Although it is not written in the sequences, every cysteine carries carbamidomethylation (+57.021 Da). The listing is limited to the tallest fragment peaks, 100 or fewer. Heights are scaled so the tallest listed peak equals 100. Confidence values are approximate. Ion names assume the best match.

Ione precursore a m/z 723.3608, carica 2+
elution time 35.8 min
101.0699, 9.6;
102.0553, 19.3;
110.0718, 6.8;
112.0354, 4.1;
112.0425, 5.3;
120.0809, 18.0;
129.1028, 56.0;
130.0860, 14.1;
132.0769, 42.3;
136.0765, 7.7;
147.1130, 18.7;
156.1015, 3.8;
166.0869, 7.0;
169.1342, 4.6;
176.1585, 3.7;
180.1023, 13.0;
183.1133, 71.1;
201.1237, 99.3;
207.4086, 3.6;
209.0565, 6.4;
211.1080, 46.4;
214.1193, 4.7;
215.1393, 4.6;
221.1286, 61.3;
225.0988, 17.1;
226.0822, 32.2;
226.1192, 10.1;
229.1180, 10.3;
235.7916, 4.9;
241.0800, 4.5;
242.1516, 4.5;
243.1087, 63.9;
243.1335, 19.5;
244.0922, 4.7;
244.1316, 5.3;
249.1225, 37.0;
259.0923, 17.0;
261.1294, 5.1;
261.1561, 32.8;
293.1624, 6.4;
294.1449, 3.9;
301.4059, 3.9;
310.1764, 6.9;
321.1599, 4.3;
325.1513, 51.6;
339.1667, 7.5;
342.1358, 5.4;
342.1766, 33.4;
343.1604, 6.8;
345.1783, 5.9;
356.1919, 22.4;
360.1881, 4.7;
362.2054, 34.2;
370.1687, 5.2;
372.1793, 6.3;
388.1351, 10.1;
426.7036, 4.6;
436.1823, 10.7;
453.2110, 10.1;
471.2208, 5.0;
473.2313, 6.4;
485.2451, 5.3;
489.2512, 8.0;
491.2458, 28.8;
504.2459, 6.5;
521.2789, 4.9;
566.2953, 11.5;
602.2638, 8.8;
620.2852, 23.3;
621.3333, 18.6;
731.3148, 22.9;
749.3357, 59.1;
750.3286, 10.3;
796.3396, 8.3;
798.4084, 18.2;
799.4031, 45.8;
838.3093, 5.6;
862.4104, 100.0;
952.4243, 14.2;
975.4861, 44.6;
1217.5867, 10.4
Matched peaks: 147.1130 is y1 +K, 261.1561 is y2 +N, 362.2054 is y3 +T, 491.2458 is y4 +E, 620.2852 is y5 +E, 749.3357 is y6 +E, 862.4104 is y7 +I, 975.4861 is y8 +L, 1217.5867 is y10 +NQ, 229.1180 is b2 +EV, 343.1604 is b3 +N, 471.2208 is b4 +Q, 129.1028 is y1-H2O, 130.0860 is y1-NH3, 244.1316 is y2-NH3, 345.1783 is y3-NH3, 473.2313 is y4-H2O, 731.3148 is y6-H2O, 211.1080 is b2-H2O, 325.1513 is b3-H2O, 453.2110 is b4-H2O, 566.2953 is b5-H2O, 102.0553 is a1, 201.1237 is a2, 214.1193 is int VN, 215.1393 is int IE-CO, 241.0800 is int EE-H2O, 242.1516 is int QL, 243.1087 is int NQ, 243.1335 is int IE, 259.0923 is int EE, 342.1766 is int VNQ, 356.1919 is int NQL, 372.1793 is int IEE, 388.1351 is int EEE, 101.0699 is imm(Q)
Top candidate: EVNQLIEEETNK [almost certain, 99%]
Formula: C60H100N16O25
Calculated monoisotopic mass: 1444.7046 Da
Bonds covered: 10 of 11
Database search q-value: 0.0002
Measured neutral mass: 1444.707 Da
Residues whose order the peaks leave open: E1-V2

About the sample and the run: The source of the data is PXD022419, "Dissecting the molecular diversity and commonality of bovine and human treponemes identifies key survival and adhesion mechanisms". Recorded for this sample: organism: Treponema pedis; material: cell pellet. Proteolytic enzyme: trypsin. Run on Q Exactive.